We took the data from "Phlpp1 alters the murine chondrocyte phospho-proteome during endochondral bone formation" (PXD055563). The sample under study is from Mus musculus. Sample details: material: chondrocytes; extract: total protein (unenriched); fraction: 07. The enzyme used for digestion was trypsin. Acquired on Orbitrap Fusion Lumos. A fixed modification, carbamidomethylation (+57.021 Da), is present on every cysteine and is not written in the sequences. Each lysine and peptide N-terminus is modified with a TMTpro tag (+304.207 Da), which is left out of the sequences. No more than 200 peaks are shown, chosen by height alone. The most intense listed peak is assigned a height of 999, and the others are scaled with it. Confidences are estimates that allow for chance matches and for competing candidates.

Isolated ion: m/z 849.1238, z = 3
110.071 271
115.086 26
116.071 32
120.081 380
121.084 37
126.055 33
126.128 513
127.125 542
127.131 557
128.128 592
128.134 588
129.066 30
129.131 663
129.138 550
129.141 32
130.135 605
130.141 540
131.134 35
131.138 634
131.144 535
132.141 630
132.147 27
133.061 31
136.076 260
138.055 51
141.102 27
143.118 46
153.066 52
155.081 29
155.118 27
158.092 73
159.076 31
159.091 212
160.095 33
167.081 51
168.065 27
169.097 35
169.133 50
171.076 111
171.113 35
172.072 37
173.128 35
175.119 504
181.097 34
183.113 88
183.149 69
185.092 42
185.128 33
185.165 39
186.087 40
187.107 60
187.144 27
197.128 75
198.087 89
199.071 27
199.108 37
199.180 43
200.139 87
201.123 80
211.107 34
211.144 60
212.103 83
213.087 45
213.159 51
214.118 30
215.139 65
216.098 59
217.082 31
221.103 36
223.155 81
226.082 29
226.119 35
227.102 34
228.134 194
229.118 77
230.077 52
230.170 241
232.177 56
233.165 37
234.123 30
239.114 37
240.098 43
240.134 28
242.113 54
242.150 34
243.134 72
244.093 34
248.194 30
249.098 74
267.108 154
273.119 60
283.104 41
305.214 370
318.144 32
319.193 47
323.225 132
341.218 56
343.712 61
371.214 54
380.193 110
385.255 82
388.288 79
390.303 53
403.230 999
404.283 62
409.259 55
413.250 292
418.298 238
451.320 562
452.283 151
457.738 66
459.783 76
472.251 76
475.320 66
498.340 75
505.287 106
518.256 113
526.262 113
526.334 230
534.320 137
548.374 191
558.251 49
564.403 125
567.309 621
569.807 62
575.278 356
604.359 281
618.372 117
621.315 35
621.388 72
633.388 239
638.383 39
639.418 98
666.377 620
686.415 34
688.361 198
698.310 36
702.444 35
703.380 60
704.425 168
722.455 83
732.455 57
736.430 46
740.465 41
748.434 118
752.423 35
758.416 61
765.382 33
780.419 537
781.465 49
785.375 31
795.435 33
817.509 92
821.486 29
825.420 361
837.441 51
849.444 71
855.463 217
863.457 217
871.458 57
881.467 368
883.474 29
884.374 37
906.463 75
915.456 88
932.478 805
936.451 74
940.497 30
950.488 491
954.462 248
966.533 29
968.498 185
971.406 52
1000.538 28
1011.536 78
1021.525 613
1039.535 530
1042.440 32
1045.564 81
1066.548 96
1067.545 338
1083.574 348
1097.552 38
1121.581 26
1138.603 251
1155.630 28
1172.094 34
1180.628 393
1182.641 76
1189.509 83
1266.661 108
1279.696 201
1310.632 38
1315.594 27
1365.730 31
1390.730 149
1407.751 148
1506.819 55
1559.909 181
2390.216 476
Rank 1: FDVNTSAVQVLIEHIGN[Deamidated]LDR
Assignment confidence: confident, 99%
Theoretical neutral mass: 2544.3509 Da
Cleavages seen: 18 of 19
Observed mass: 2544.350 Da
Order not shown by the fragments: L18-D19
Marked peaks: {"175.119": "y1", "403.230": "y3", "518.256": "y4", "575.278": "y5", "688.361": "y6", "825.420": "y7", "954.462": "y8", "1067.545": "y9", "1180.628": "y10", "1279.696": "y11", "1407.751": "y12", "1506.819": "y13", "883.474": "y16++", "940.497": "y17++", "452.283": "b1", "567.309": "b2", "666.377": "b3", "780.419": "b4", "881.467": "b5", "968.498": "b6", "1039.535": "b7", "1138.603": "b8", "1266.661": "b9", "1365.730": "b10", "158.092": "y1-NH3", "273.119": "y2-NH3", "558.251": "y5-NH3", "936.451": "y8-H2O", "1390.730": "y12-NH3", "863.457": "b5-H2O", "950.488": "b6-H2O", "1021.525": "b7-H2O", "1121.581": "b8-NH3", "638.383": "a3", "752.423": "a4", "1011.536": "a7", "143.118": "internal AV-CO", "159.076": "internal SA", "171.113": "internal AV", "185.165": "internal VL-CO", "198.087": "internal NT-H2O", "200.139": "internal VQ-CO", "201.123": "internal N[Deamidated]L-CO", "213.159": "internal VL", "214.118": "internal VN", "215.139": "internal IE-CO", "216.098": "internal NT", "228.134": "internal VQ", "229.118": "internal N[Deamidated]L", "239.114": "internal EH-CO", "243.134": "internal IE", "249.098": "internal EH-H2O", "267.108": "internal EH", "341.218": "internal QVL", "380.193": "internal IEH", "110.071": "imm H", "120.081": "imm F", "305.214": "tag ion", "126.128": "reporter", "127.125": "reporter", "127.131": "reporter", "128.128": "reporter", "128.134": "reporter", "129.131": "reporter", "129.138": "reporter", "129.141": "reporter", "130.135": "reporter", "130.141": "reporter", "131.134": "reporter", "131.138": "reporter", "131.144": "reporter", "132.141": "reporter", "132.147": "reporter", "121.084": "imm F M+1"}